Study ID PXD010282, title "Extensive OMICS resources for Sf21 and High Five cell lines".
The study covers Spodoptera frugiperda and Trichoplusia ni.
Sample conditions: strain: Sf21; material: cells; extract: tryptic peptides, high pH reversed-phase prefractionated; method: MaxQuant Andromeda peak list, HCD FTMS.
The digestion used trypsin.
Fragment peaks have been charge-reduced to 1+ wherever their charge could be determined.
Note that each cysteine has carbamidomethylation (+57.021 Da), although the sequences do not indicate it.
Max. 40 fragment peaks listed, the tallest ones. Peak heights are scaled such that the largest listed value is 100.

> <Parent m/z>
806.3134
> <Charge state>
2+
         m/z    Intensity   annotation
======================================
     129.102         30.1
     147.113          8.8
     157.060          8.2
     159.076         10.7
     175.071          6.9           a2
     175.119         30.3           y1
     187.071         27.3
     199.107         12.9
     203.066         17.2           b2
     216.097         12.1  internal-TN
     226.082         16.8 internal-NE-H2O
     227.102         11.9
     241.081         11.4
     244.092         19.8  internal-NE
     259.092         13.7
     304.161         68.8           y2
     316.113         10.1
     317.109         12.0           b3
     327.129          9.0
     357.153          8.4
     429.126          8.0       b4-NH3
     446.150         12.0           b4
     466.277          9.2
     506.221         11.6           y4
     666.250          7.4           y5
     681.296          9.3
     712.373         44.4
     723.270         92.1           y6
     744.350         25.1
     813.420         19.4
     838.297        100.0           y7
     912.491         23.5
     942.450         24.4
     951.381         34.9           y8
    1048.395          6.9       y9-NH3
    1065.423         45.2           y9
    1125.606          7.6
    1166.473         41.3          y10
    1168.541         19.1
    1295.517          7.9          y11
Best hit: SDNETNIN[Deamidated]GCSDER
P(correct): 0.99
Molecular formula: C59H94N20O31S; Monoisotopic mass: 1610.6115 Da; Mass error: +0.5 ppm; Intensity explained: 62%; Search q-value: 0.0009; Measured neutral mass: 1610.612 Da; Residues whose order the peaks leave open: S1-D2, S11-D12